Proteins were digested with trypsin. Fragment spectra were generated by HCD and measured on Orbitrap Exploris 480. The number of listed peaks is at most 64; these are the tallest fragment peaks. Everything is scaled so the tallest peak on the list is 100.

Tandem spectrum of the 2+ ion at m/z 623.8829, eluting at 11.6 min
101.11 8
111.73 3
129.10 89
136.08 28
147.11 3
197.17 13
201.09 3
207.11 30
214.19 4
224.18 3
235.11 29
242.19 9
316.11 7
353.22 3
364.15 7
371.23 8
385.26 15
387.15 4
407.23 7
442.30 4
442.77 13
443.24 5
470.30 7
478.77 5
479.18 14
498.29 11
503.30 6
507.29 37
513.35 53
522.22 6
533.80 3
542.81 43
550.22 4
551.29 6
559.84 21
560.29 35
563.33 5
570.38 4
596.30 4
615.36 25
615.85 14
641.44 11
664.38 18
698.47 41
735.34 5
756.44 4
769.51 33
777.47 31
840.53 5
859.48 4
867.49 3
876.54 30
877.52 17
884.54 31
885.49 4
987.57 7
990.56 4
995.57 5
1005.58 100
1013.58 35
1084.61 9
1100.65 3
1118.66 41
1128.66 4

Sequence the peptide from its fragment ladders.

Charge 2+ and m/z 623.8829 put the neutral mass of the precursor at 1245.751 Da.

y series from the C-terminal end, starting value H2O + H+ (19.018):
y1 147.11: +128.09 = K
y3 407.23: +260.12 = a gap (could be L/I + M(+15.99), or P + Y, in either order)
y4 563.33: +156.10 = R
y5 664.38: +101.05 = T
y6 777.47: +113.09 = L/I
y7 876.54: +99.07 = V
y8 1005.58: +129.04 = E
y9 1118.66: +113.08 = L/I
Gap between the last y ion and the whole peptide (MH+): 128.10 = K

b ladder, starting at 1.007 for a proton, read from the N-terminus:
b2 242.19: +241.18 = a gap (could be K + L/I, in either order)
b3 371.23: +129.04 = E
b4 470.30: +99.07 = V
b 840.53: +370.23 = a gap (residues unknown)
b 1100.65: +260.12 = a gap (could be L/I + M(+15.99), or P + Y, in either order)
Last b ion to MH+ minus water: 128.10 = K

Partial sequence: KLEVLTR{260.12}K. Mass does not tell L from I, so L stands for either.

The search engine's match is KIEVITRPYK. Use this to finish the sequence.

Gap 260.12 -> PY (260.116)
Calculated mass 1245.745 Da; observed 1245.751 Da.

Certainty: confident, 99%
Ions assigned: 101.11 -> a1 | 129.10 -> y1-H2O | 136.08 -> imm. Y | 147.11 -> y1 | 214.19 -> a2 | 224.18 -> b2-H2O | 242.19 -> b2 | 353.22 -> b3-H2O | 371.23 -> b3 | 407.23 -> y3 | 442.30 -> a4 | 470.30 -> b4 | 503.30 -> y8²⁺ | 559.84 -> y9²⁺ | 563.33 -> y4 | 664.38 -> y5 | 777.47 -> y6 | 840.53 -> b7 | 876.54 -> y7 | 987.57 -> y8-H2O | 1005.58 -> y8 | 1100.65 -> b9 | 1118.66 -> y9